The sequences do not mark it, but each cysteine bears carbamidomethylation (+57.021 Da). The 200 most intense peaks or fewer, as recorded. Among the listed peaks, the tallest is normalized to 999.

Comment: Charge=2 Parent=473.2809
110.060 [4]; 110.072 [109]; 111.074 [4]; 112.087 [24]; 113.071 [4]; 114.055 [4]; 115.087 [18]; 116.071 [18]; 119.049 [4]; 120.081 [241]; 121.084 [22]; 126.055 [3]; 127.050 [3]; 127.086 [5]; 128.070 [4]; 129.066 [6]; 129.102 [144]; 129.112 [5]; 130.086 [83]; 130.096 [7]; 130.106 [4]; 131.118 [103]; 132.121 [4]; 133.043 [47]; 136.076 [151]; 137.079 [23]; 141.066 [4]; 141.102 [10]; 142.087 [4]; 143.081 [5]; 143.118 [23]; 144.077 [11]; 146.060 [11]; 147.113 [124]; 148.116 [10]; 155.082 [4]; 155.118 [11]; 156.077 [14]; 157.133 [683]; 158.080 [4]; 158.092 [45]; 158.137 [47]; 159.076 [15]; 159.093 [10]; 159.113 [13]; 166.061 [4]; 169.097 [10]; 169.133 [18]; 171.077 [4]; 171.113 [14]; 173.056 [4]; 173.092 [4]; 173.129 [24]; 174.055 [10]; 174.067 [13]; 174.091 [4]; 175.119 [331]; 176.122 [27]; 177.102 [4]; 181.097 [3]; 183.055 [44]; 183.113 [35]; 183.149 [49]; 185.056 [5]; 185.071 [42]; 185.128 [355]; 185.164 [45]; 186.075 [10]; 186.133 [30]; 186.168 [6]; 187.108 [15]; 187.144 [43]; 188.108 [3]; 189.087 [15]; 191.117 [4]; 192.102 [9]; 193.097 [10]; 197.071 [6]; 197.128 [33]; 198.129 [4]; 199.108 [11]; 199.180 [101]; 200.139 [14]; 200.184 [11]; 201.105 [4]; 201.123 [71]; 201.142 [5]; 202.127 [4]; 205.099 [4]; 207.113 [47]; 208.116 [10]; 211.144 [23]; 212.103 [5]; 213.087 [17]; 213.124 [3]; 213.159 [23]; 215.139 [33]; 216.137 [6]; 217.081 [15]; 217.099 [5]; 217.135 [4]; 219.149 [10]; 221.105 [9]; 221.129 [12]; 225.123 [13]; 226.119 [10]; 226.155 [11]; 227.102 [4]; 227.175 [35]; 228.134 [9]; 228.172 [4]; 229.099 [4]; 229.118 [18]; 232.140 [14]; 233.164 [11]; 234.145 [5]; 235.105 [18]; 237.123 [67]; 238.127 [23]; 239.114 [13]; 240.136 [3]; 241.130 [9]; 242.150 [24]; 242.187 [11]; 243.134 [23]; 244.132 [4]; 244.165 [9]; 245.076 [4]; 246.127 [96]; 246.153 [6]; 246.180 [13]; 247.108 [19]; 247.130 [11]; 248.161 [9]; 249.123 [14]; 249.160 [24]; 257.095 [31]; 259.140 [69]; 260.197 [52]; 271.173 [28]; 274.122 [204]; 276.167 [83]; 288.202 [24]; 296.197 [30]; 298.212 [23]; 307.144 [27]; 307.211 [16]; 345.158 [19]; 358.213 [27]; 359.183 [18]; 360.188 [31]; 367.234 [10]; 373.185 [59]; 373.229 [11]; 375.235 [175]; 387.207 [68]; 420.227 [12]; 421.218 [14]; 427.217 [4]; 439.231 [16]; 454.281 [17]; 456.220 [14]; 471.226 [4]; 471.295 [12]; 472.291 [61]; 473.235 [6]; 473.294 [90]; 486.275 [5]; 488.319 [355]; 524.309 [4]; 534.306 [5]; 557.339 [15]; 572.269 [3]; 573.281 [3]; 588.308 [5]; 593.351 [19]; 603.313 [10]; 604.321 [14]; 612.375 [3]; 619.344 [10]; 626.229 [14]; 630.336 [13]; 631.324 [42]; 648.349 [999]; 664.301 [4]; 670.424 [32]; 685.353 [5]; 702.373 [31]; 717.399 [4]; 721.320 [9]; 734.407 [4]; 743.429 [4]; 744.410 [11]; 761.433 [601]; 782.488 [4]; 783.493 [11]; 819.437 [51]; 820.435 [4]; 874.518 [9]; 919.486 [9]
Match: ALICLVTR, probability 0.99
Mods: only the fixed ones; Formula: C41H76N12O11S; Precursor error: -0.5 ppm; Explained intensity: 60%; Cleavages seen: 7 of 7; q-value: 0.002
Ions assigned:
175.12,y1
276.17,y2
375.24,y3
488.32,y4
648.35,y5
761.43,y6
874.52,y7
185.13,b2
298.21,b3
158.09,y1-NH3
259.14,y2-NH3
471.30,y4-NH3
630.34,y5-H2O
631.32,y5-NH3
743.43,y6-H2O
744.41,y6-NH3
157.13,a2
173.13,int VT-CO
183.11,int VT-H2O
185.16,int LV-CO
199.18,int LI-CO
201.12,int VT
213.16,int LV
227.18,int LI
246.13,int IC-CO
274.12,int IC
387.21,int LIC
486.28,int ICLV
112.09,R-NH3 immonium
129.11,R immonium
133.04,C(cam) immonium
158.14,a2 13C
176.12,y1 13C
186.13,b2 13C
186.17,int LV-CO 13C
200.18,int LI-CO 13C
202.13,int VT 13C

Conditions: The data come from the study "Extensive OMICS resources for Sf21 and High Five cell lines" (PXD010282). Organisms in this study: Spodoptera frugiperda and Trichoplusia ni. The digestion used trypsin. Fragment peaks have been charge-reduced to 1+ wherever their charge could be determined.